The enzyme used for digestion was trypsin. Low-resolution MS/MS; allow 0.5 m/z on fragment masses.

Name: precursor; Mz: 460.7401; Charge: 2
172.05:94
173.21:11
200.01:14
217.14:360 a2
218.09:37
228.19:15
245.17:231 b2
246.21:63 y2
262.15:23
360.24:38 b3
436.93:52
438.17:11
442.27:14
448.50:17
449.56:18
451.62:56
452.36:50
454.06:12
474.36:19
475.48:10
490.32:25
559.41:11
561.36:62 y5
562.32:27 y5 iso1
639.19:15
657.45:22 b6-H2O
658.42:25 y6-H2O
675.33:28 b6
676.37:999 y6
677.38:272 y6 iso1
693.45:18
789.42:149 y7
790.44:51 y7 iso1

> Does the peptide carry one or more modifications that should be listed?
None.

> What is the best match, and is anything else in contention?
1. MIDSVEVK, probability 0.99